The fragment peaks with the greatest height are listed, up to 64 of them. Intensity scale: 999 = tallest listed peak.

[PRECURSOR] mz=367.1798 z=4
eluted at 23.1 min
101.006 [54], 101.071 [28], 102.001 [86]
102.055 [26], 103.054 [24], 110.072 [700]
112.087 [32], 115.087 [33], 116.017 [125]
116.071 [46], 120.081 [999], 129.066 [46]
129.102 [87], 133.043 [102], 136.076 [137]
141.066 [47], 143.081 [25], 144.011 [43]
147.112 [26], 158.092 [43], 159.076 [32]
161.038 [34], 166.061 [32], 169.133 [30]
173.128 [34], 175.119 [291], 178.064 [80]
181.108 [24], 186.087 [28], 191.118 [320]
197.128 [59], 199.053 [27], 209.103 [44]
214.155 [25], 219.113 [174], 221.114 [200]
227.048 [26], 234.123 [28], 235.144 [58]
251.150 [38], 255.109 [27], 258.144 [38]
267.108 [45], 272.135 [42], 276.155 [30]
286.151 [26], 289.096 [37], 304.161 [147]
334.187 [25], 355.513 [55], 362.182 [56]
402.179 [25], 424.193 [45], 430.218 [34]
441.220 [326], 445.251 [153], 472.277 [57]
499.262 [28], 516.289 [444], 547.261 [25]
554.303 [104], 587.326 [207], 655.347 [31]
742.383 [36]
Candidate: C[+57.0215]QIHANSTIHER
How sure: 99%
Modified residues: carbamidomethylation on C1
Molecular formula: C59H96N22O20S
Calculated monoisotopic mass: 1464.6892 Da
Share of listed intensity explained: 36%
Protein: UDP-3-O-acylglucosamine N-acyltransferase (lpxD, Q31N90)
Neutral mass: 1464.690 Da
Residues the ladder does not order: C1-Q2, H4-N6
Annotated peaks:
175.119	y1
304.161	y2
441.220	y3
221.114	y3++
554.303	y4
655.347	y5
742.383	y6
355.513	y9+++
289.096	b2
402.179	b3
158.092	y1-NH3
286.151	y2-H2O
424.193	y3-NH3
133.043	a1
101.071	imm. Q
102.055	imm. E
110.072	imm. H
112.087	imm. R-NH3

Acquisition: Organism(s): Synechococcus elongatus PCC 7942 = FACHB-805. Sample details: strain: PCC 7942; material: isolated thylakoid membranes; genotype: wild type; medium: BG11; treatment: growth light (40 µmol photons m-2 s-1); time: 14 days. Enzyme used for proteolysis: trypsin. Acquired on Q Exactive.